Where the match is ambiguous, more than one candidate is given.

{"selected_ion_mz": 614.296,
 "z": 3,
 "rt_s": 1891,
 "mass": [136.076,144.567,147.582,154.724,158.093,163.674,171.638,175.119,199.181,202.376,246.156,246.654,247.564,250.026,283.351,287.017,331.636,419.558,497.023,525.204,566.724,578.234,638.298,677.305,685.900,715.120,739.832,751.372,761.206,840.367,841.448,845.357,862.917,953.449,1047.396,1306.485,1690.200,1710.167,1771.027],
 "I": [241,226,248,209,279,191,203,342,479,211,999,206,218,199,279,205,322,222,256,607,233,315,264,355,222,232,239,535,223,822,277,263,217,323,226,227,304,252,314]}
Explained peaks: 136.08: Imm-Y | 158.09: y1-NH3+ | 175.12: y1+ | 199.18: a2+ | 246.16: y2+ | 578.23: y5+ | 638.30: y11++ | 677.31: y6+ | 751.37: b7+ | 840.37: y7+ | 953.45: y8+
Match: LIHSDNAHIYVC(+57.02)GDAR, very high
Elemental formula: C78H121N25O25S; Calculated monoisotopic mass: 1839.8686 Da; Bonds covered: 8 of 15; Measured neutral mass: 1839.866 Da

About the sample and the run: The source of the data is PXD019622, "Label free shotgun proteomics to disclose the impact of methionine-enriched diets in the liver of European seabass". Derived from Dicentrarchus labrax. Sample details: material: liver; time: 85 days of feeding. Enzymatic digestion was performed using trypsin. Measured on Q Exactive.